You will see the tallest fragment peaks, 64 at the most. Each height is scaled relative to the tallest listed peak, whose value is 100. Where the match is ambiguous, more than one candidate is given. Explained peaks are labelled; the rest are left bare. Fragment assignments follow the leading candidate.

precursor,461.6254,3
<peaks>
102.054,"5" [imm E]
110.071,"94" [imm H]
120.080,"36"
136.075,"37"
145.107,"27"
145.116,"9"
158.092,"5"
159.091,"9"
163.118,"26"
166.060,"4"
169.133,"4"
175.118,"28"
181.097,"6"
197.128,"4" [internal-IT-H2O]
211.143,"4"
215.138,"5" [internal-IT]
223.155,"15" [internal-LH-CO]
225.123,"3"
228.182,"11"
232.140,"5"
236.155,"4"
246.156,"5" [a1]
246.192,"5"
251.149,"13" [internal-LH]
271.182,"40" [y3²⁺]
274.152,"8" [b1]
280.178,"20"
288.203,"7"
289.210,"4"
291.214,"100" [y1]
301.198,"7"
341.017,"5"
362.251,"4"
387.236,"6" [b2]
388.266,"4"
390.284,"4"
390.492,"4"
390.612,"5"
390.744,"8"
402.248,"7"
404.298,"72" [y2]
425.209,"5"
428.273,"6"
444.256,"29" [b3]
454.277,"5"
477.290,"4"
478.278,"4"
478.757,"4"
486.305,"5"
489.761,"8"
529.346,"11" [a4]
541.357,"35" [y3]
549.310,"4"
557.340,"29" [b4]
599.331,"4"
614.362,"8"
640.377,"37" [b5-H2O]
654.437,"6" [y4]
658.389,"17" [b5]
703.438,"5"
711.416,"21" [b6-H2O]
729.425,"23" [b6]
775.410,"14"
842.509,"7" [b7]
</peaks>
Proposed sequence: [iTRAQ4plex]-ELGITALHIK[iTRAQ4plex], probability 0.99
Error: +0.5 ppm; Share of listed intensity explained: 61%; Protein match: Small ribosomal subunit protein uS11 (RPS14, P62263); Position in protein: 87-96; Organism: Homo sapiens; Measured neutral mass: 1381.854 Da

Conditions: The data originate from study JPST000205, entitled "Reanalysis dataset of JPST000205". Sampled organism(s): Homo sapiens. Sample details: strain: HCT116; material: cells; health: colorectal cancer; itraq mix: metastatic clone (116, 117) vs non-metastatic parent clone (114, 115). Cleavage enzyme: trypsin. For these measurements the instrument was LTQ Orbitrap Velos.